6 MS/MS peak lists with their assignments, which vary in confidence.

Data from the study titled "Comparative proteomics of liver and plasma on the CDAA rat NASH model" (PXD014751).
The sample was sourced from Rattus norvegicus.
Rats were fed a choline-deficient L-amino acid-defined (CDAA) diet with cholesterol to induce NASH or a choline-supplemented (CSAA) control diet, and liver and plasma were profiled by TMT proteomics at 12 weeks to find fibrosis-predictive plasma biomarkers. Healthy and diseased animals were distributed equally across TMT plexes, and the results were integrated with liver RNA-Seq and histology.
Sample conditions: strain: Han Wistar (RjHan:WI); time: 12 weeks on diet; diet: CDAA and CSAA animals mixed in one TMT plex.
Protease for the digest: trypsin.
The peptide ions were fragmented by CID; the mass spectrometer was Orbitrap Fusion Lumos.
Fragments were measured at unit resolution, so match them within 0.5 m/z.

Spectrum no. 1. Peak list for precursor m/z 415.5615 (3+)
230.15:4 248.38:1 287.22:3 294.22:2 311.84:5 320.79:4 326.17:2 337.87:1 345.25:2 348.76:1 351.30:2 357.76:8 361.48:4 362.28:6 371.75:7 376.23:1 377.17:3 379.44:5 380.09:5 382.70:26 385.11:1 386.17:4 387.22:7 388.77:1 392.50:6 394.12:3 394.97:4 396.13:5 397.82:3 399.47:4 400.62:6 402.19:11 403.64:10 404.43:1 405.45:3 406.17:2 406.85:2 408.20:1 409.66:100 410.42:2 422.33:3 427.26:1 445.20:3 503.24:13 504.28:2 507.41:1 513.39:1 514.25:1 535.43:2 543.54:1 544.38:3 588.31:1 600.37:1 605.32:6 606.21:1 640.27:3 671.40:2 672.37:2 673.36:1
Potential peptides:
1) K[+229.1629]SC[+57.0215]HTGLGR, probability 75%
2) [+229.1629]-KSC[+57.0215]HTGLGR, probability 15%
The peaks do not settle the modification site.
Precursor neutral mass: 1243.663 Da
Peak labels (first sequence): 402.19 y4 | 503.24 y5 | 640.27 y6 | 320.79 y6++ | 400.62 y7++ | 445.20 b2 | 605.32 b3 | 357.76 b8+++ | 409.66 p-H2O+++ | 504.28 y5 iso1 | 606.21 b3 iso1

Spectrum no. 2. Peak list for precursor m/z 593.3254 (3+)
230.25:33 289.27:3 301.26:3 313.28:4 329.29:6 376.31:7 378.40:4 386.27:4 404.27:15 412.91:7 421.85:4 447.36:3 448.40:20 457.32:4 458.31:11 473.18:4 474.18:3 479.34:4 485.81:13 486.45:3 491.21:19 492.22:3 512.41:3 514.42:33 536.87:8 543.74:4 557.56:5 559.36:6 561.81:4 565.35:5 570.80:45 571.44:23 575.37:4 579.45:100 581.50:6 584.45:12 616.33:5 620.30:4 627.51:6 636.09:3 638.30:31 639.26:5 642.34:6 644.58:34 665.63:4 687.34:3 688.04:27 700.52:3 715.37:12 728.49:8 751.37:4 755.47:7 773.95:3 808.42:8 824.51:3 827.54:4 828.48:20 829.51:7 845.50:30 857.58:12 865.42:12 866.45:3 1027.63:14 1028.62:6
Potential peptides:
1) [+229.1629]-ALEVLSAGGLFSDGGR, probability 99%
Monoisotopic mass: 1776.9573 Da
Mass error: -1.6 ppm
Bond coverage: 11 of 15
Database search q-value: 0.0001
Precursor neutral mass: 1776.954 Da
Peak labels: 289.27 y3 | 404.27 y4 | 491.21 y5 | 638.30 y6 | 751.37 y7 | 808.42 y8 | 865.42 y9 | 512.41 y11++ | 301.26 b1 | 642.34 b4 | 755.47 b5 | 485.81 b8++ | 1027.63 b9 | 514.42 b9++ | 570.80 b10++ | 644.58 b11++ | 688.04 b12++ | 773.95 b14++ | 620.30 y6-H2O | 824.51 b6-H2O | 492.22 y5 iso1 | 639.26 y6 iso1 | 866.45 y9 iso1 | 1028.62 b9 iso1

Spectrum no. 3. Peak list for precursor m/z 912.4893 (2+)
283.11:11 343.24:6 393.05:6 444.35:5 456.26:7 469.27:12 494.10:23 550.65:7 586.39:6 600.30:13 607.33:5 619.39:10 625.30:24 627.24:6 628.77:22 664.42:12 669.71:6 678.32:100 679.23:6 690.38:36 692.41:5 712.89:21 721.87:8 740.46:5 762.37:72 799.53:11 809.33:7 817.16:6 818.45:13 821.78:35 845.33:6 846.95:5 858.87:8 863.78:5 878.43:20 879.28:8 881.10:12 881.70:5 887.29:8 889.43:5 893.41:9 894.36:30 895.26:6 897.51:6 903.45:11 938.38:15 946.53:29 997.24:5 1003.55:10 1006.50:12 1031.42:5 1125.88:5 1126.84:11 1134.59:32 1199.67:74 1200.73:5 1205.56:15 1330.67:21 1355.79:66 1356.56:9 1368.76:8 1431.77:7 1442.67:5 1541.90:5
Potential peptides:
1) [+229.1629]-YTPVQQGPVGVSVTY, probability 99%
Monoisotopic mass: 1822.9668 Da
Mass error: -1.5 ppm
Bond coverage: 10 of 14
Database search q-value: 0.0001
Precursor neutral mass: 1822.964 Da
Peak labels: 283.11 y2 | 469.27 y4 | 625.30 y6 | 878.43 y9 | 1006.50 y10 | 1134.59 y11 | 1330.67 y13 | 1431.77 y14 | 690.38 b4 | 818.45 b5 | 946.53 b6 | 1003.55 b7 | 1199.67 b9 | 1355.79 b11 | 1442.67 b12 | 1541.90 b13 | 607.33 y6-H2O | 903.45 p-H2O++ | 879.28 y9 iso1 | 1200.73 b9 iso1

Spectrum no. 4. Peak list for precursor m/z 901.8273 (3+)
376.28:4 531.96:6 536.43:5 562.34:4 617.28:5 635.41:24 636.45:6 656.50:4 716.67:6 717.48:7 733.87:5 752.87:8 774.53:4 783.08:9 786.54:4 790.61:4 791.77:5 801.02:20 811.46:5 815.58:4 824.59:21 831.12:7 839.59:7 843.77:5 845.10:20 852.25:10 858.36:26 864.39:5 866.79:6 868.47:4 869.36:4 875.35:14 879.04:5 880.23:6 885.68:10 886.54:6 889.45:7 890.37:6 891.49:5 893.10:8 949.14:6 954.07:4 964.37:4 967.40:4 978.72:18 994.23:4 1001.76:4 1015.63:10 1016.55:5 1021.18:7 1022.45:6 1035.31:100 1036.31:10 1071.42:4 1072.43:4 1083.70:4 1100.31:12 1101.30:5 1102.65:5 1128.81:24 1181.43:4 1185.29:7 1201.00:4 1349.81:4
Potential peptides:
1) [+229.1629]-LIISPDYAYGATGHPGIIPPHATL, probability 80%
2) something else, probability 20%
Precursor neutral mass: 2702.460 Da
Peak labels: 635.41 y6 | 1015.63 y10 | 656.50 b4 | 868.47 b6 | 1102.65 b8 | 845.10 b14++ | 978.72 b17++ | 1035.31 b18++ | 1083.70 b19++ | 801.02 b21+++ | 824.59 b22+++ | 858.36 b23+++ | 636.45 y6 iso1 | 1016.55 y10 iso1

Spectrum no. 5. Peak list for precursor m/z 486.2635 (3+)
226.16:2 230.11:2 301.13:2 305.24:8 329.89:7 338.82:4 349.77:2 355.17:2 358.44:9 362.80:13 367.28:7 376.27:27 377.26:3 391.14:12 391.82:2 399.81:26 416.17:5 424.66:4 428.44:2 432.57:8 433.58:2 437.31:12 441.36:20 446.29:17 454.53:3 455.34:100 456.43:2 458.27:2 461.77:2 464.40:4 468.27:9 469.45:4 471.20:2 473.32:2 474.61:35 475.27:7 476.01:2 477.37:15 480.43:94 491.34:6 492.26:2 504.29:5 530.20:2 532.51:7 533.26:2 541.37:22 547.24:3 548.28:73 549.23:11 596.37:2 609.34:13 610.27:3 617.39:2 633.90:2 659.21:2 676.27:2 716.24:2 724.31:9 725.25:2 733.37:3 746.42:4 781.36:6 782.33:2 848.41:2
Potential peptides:
1) [+229.1629]-HIEN[+0.9840]GQGDK[+229.1629], probability 99%
Monoisotopic mass: 1455.7724 Da
Mass error: -2.5 ppm
Bond coverage: 6 of 8
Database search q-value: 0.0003
Precursor neutral mass: 1455.769 Da
Peak labels: 376.27 y1 | 491.34 y2 | 548.28 y3 | 338.82 y4++ | 733.37 y5 | 848.41 y6 | 424.66 y6++ | 609.34 b3 | 305.24 b3++ | 724.31 b4 | 362.80 b4++ | 781.36 b5 | 391.14 b5++ | 455.34 b6++ | 541.37 b8++ | 446.29 b6-H2O++ | 474.61 b7-H2O++ | 377.26 y1 iso1 | 492.26 y2 iso1 | 549.23 y3 iso1 | 610.27 b3 iso1 | 725.25 b4 iso1 | 782.33 b5 iso1

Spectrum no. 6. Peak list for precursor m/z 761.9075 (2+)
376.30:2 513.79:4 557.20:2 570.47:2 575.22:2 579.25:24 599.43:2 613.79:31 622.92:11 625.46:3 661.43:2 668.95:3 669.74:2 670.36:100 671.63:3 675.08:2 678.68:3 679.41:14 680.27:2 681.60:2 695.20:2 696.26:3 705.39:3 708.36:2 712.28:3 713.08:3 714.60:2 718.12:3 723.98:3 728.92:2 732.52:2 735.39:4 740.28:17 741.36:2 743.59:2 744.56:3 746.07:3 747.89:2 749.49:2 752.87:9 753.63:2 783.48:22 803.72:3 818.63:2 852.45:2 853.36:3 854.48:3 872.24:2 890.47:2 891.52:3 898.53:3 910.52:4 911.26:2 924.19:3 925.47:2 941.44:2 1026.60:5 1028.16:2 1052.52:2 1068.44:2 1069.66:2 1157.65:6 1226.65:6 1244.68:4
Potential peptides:
1) [+229.1629]-GALQAIDQMSLF, probability 99%
Monoisotopic mass: 1521.8064 Da
Mass error: -3.9 ppm
Bond coverage: 7 of 11
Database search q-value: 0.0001
Precursor neutral mass: 1521.800 Da
Peak labels: 625.46 y5 | 740.28 y6 | 853.36 y7 | 599.43 b4 | 670.36 b5 | 783.48 b6 | 898.53 b7 | 1026.60 b8 | 1157.65 b9 | 1244.68 b10 | 1226.65 b10-H2O | 752.87 p-H2O++ | 741.36 y6 iso1